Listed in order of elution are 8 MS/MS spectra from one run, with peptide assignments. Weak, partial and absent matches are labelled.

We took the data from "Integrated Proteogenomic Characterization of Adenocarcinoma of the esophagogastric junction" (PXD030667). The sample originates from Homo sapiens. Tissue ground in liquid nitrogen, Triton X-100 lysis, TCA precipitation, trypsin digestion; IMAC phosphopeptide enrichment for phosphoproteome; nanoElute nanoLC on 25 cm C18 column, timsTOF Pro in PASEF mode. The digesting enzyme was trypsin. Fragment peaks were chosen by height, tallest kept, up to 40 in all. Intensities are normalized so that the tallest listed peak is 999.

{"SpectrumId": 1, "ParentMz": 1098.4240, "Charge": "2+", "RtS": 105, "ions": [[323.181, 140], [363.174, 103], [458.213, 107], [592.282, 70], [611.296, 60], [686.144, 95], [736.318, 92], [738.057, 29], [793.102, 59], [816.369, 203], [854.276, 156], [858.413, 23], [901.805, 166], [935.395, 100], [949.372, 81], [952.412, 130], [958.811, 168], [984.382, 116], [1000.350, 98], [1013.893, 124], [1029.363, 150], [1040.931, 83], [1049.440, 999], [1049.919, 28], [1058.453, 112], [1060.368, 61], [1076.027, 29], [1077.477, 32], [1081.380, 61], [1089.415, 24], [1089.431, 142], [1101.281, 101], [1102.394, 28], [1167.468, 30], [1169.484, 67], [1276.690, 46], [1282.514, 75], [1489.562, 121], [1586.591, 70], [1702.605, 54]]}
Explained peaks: y7 736.318, y11 1167.468, y12 1282.514, y14 1586.591, b8 1029.363, b5-H2O 592.282, b7-H3PO4 816.369, parent-H3PO4²⁺ 1049.440, parent-H2O²⁺ 1089.431
ID: TQHKDHS(ph)DNESTSSENSGR
Est. probability: 50%
Alternatives: T(ph)QHKDHSDNESTSSENSGR, 10%
Localization is not certain.

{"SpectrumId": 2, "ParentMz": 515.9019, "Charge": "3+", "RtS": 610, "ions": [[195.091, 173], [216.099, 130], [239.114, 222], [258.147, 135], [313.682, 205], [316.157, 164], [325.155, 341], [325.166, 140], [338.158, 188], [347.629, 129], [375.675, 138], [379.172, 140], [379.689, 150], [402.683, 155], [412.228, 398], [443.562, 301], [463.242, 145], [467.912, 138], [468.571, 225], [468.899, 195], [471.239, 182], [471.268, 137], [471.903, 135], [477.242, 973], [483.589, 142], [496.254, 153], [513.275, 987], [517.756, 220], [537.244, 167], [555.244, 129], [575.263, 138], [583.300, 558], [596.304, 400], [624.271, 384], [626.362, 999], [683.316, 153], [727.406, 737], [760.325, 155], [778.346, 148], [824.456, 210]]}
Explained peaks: y3 412.228, y4 513.275, y5 626.362, y5²⁺ 313.682, y6 727.406, y7 824.456, y10²⁺ 575.263, b2 239.114, b6 555.244, y2-NH3 258.147, y4-NH3 496.254, b4-H2O 379.172, b6-H2O 537.244, b7-H3PO4 624.271
ID: THSAGTS(ph)PTITHQK
Est. probability: 90%

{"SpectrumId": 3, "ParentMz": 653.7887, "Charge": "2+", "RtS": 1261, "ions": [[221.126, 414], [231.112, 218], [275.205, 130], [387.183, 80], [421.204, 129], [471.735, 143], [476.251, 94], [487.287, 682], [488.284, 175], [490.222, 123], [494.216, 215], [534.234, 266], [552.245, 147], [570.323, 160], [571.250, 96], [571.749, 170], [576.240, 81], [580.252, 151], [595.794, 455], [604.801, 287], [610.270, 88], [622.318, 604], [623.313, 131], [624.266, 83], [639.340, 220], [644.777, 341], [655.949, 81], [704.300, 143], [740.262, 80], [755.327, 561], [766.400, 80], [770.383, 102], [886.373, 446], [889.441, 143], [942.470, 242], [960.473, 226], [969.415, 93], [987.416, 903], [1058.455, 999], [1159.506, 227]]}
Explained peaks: y2 275.205, y4 487.287, y6 755.327, y7 886.373, y8 987.416, y8²⁺ 494.216, y9 1058.455, y10 1159.506, y10²⁺ 580.252, b4 421.204, b5 552.245, y5-H3PO4 570.323, y8-H3PO4 889.441, y8-H2O 969.415, y9-H3PO4 960.473, y10-H2O²⁺ 571.250, y10-NH3²⁺ 571.749, b2-H2O 231.112, b5-H2O 534.234, a2 221.126, parent-H3PO4²⁺ 604.801, parent-H2O²⁺ 644.777
ID: FTATMST(ph)PDKK
Est. probability: 98%

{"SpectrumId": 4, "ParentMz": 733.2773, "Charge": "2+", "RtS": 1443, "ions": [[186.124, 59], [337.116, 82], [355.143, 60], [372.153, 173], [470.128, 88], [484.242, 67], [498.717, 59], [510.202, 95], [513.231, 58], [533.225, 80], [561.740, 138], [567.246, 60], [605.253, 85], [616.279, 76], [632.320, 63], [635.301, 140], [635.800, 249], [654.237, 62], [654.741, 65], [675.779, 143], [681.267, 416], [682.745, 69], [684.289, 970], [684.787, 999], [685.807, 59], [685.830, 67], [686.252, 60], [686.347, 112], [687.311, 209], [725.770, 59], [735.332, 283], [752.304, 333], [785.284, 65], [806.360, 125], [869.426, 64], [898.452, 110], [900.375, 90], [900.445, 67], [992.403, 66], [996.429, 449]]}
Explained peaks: y4 510.202, y6 681.267, y7 752.304, y9 996.429, y9²⁺ 498.717, y12²⁺ 654.237, y13²⁺ 682.745, b5 470.128, b8 785.284, y9-H3PO4 898.452, y10-H3PO4²⁺ 533.225, y11-H3PO4²⁺ 561.740, y12-H3PO4²⁺ 605.253, b5-H3PO4 372.153, b7-H3PO4 616.279, b8-H3PO4 687.311, parent-H3PO4²⁺ 684.289, y12²⁺ 13C 654.741, parent-H3PO4²⁺ 13C 684.787
ID: TGSGS(ph)PFAGNS(ph)PAR
Est. probability: 98%

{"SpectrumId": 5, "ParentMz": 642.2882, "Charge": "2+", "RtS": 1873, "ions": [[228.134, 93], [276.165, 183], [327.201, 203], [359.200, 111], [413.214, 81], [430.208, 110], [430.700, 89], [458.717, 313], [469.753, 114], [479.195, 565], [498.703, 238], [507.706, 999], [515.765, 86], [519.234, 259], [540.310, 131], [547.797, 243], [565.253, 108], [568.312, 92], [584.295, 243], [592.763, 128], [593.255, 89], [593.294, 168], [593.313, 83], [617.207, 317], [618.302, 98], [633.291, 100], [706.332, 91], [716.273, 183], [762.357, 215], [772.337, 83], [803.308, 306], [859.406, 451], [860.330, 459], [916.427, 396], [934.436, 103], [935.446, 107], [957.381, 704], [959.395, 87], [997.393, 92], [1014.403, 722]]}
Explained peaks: y2 276.165, y4 617.207, y5 716.273, y6 803.308, y7 860.330, y8 957.381, y8²⁺ 479.195, y9 1014.403, y9²⁺ 507.706, y11²⁺ 592.763, b4 327.201, b7 568.312, y3-H3PO4 359.200, y4-H3PO4 519.234, y5-H3PO4 618.302, y7-H3PO4 762.357, y8-H3PO4 859.406, y8-H3PO4²⁺ 430.208, y9-H3PO4 916.427, y9-H3PO4²⁺ 458.717, y9-H2O²⁺ 498.703, a7 540.310, parent-H2O²⁺ 633.291, internal GIG 228.134
ID: VGIGPGSVC(cam)T(ph)TR
Est. probability: 80%
Alternatives: VGIGPGSVC(cam)TT(ph)R, 20%
Localization is not certain.

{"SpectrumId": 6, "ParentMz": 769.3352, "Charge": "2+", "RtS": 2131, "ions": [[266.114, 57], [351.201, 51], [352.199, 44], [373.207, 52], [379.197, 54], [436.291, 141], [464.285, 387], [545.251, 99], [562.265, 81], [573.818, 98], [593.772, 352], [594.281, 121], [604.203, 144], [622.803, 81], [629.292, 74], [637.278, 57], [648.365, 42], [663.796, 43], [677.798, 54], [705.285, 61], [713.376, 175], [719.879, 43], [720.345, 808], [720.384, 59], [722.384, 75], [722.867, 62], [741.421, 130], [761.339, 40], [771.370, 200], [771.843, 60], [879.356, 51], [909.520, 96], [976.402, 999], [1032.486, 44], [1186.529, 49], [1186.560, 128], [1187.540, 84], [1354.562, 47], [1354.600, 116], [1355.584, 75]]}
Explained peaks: y3 373.207, y5 545.251, y6 705.285, y8 879.356, y9 976.402, y11 1186.529, y11²⁺ 593.772, y12²⁺ 629.292, b5 562.265, y13-H3PO4²⁺ 663.796, b4-H3PO4 351.201, b5-H3PO4 464.285, b7-H3PO4 648.365, parent-H3PO4²⁺ 720.345, internal PSSC(cam)GD 604.203
ID: LS(ph)APLPSSC(cam)GDPEK
Est. probability: 99%

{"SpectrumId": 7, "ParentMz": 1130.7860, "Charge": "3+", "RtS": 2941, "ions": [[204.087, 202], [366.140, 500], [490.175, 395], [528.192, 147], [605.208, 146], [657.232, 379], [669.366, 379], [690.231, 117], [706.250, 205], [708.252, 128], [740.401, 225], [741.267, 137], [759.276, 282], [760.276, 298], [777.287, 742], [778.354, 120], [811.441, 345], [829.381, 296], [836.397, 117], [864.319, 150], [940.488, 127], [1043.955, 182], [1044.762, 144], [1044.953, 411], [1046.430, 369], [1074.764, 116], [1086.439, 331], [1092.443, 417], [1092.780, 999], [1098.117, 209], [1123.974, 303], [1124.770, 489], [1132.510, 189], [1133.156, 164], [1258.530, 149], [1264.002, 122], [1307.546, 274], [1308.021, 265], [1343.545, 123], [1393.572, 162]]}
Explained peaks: y6 669.366, y7 740.401, y8 811.441, y9 940.488, y14²⁺ 778.354, y19²⁺ 1043.955, y20²⁺ 1123.974, y22²⁺ 1264.002, y23²⁺ 1307.546, y25²⁺ 1393.572, y30³⁺ 1092.443, b5 490.175, b6 605.208, b7 706.250, b8 777.287, b9 864.319, y23-H3PO4²⁺ 1258.530, b8-H2O 759.276, b11-H3PO4 1046.430, parent-H3PO4³⁺ 1098.117, parent-H2O³⁺ 1124.770, y30³⁺ 13C 1092.780
ID: DGSTEDTASS(ph)LC(cam)GEEDTEDEELEAAASHLNK
Est. probability: 85%

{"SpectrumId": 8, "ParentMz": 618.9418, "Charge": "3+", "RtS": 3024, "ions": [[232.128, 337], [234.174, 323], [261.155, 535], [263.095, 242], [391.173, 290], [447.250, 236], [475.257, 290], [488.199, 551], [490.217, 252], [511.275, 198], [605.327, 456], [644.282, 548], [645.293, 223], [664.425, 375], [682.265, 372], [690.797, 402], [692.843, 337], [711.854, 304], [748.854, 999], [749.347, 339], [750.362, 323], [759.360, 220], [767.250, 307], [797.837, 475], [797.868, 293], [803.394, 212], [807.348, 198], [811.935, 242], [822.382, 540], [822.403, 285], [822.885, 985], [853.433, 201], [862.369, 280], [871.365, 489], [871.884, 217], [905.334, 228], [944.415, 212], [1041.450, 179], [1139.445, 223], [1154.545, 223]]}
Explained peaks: y7 905.334, y9 1139.445, y11²⁺ 690.797, y13²⁺ 797.837, b4 475.257, y6-H3PO4 644.282, y7-H3PO4 807.348, y8-H3PO4 944.415, y10-H3PO4 1154.545, y13-H3PO4²⁺ 748.854, y14-H3PO4²⁺ 822.382, y14-H2O²⁺ 862.369, y14-H3PO4²⁺ 13C 822.885
ID: IFDVQLPHYSPS(ph)DEK
Est. probability: 65%
Alternatives: IFDVQLPHYS(ph)PSDEK, 30%
Localization is not certain.